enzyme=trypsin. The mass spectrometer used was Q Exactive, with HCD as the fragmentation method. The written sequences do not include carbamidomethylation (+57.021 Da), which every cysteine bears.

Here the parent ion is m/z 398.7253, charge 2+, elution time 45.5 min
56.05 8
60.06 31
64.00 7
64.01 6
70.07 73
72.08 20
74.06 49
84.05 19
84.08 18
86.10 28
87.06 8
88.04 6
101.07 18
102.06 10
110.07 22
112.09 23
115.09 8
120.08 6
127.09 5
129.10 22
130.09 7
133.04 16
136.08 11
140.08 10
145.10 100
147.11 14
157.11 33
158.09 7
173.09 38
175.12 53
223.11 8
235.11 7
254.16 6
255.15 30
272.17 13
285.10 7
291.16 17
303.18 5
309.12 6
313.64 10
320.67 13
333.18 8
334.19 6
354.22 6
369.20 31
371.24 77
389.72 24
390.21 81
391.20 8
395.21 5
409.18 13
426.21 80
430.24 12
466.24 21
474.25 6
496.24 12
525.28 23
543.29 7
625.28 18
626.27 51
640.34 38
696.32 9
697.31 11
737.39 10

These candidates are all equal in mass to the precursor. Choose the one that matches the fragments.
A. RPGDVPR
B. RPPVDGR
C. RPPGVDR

A fits best. The number of matched b and y ions is 9 for A, 5 for B and 5 for C.

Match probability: 99%
Ions assigned:
70.07 Imm-P
72.08 Imm-V
88.04 Imm-D
112.09 Imm-R-NH3
157.11 y1-H2O+
158.09 y1-NH3+
175.12 y1+
254.16 b2+
255.15 y2-NH3+
272.17 y2+
320.67 y6++
371.24 y3+
389.72 p-H2O++
390.21 p-NH3++
409.18 b4-NH3+
426.21 b4+
525.28 b5+
543.29 y5+
640.34 y6+